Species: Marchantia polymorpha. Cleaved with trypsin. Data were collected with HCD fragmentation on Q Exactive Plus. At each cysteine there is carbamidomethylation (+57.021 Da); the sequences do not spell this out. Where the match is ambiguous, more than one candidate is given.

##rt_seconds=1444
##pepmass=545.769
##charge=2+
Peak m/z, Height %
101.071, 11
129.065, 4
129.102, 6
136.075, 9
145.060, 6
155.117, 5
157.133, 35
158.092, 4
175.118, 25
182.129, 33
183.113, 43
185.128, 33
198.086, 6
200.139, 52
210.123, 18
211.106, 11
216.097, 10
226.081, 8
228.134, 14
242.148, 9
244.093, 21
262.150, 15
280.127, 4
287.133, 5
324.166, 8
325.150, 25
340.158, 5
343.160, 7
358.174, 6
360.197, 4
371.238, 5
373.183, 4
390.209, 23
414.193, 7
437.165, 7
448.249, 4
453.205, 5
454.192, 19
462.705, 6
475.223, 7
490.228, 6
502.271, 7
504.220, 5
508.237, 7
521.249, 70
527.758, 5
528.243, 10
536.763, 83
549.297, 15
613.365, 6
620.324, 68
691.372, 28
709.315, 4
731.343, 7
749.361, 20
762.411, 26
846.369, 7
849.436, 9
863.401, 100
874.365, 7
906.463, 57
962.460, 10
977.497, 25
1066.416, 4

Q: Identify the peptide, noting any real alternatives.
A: QVNEVMQSR
Posterior probability: 0.99

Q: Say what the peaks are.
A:
175.12 y(1)+ +R
262.15 y(2)+ +S
390.21 y(3)+ +Q
521.25 y(4)+ +M
749.36 y(6)+ +EV
863.40 y(7)+ +N
228.13 b(2)+ +QV
158.09 y(1)-NH3+
373.18 y(3)-NH3+
504.22 y(4)-NH3+
731.34 y(6)-H2O+
846.37 y(7)-NH3+
210.12 b(2)-H2O+
211.11 b(2)-NH3+
324.17 b(3)-H2O+
325.15 b(3)-NH3+
453.21 b(4)-H2O+
454.19 b(4)-NH3+
101.07 a(1)+
200.14 a(2)+
536.76 p-H2O++
198.09 internal-QS-H2O
216.10 internal-QS
226.08 internal-NE-H2O
244.09 internal-NE
343.16 internal-VNE
Probably co-isolated: IAGSAAATATTR [z=2] - b(2)+ 185.13, b(3)+ 242.15, y(4)+ 448.25, y(5)+ 549.30, y(7)+ 691.37, y(8)+ 762.41, y(9)+ 849.44, y(10)+ 906.46, y(11)+ 977.50